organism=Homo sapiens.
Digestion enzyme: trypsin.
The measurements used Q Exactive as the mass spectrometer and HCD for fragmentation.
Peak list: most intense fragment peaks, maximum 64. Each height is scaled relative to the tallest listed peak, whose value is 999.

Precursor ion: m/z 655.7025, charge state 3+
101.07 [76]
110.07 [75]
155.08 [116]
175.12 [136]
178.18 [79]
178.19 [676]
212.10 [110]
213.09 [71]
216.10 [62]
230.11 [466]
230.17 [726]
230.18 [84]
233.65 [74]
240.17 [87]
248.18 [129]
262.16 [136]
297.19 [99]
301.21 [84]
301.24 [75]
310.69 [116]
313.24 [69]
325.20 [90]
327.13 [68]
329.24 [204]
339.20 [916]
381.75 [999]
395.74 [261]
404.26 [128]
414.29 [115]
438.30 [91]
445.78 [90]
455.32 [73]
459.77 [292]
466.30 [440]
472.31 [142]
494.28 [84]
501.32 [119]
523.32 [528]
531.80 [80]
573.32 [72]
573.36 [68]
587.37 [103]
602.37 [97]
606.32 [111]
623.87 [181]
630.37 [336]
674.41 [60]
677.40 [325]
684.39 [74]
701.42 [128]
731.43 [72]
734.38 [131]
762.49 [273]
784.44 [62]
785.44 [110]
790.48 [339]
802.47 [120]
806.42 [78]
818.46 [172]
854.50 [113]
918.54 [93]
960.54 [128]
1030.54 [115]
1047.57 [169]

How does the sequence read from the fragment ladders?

The 3+ precursor at m/z 655.7025 corresponds to a neutral mass of 1964.086 Da.

Reading from the C-terminal end, the y series starts at water plus a proton (19.018):
y2 230.11: +211.09 = a gap (could be N + P, in either order)
y3 587.37: +357.26 = K(+229.16)
y4 701.42: +114.05 = N
y5 802.47: +101.05 = T
y7 960.54: +158.07 = a gap (could be A + S, or G + T, in either order)
y8 1047.57: +87.03 = S
How far from the last y ion to MH+? 917.52 = an unresolved gap

The b series is read from the N-terminus and starts from a proton (1.007):
b1 329.24: +328.23 = V with the terminal +229.16
b2 466.30: +137.06 = H
b3 523.32: +57.02 = G
b5 677.40: +154.08 = a gap (could be G + P, in either order)
b6 790.48: +113.08 = L/I
b7 918.54: +128.06 = Q

That gives [TMT6plex]-VHG[gap 154.08]LQS[gap 158.07]TNK[TMT6plex][gap 211.09]; these steps do not settle the rest. I and L are not distinguished.

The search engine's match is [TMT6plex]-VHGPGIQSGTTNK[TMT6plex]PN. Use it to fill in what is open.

154.08: PG, 154.074 by calculation
158.07: GT, 158.069 by calculation
211.09: PN, 211.096 by calculation
The whole peptide comes to 1964.085 Da, against 1964.086 measured.

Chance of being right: 0.99
Ion assignments: 101.07 is imm(Q); 110.07 is imm(H); 155.08 is int. GP; 212.10 is y2-H2O; 213.09 is y2-NH3; 216.10 is int. QS; 230.11 is y2; 230.17 is intact tag; 233.65 is b2^2; 262.16 is b3^2; 301.24 is a1; 310.69 is b4^2; 329.24 is b1; 339.20 is b5^2; 395.74 is b6^2; 438.30 is a2; 455.32 is int. K[TMT6plex]P; 459.77 is b7^2; 466.30 is b2; 472.31 is int. NK[TMT6plex]; 494.28 is b8-H2O^2; 523.32 is b3; 531.80 is b9^2; 573.32 is b10-H2O^2; 573.36 is int. TNK[TMT6plex]; 587.37 is y3; 674.41 is int. TTNK[TMT6plex]; 677.40 is b5; 684.39 is y4-NH3; 701.42 is y4; 762.49 is a6; 785.44 is y5-NH3; 790.48 is b6; 802.47 is y5; 918.54 is b7; 960.54 is y7; 1030.54 is y8-NH3; 1047.57 is y8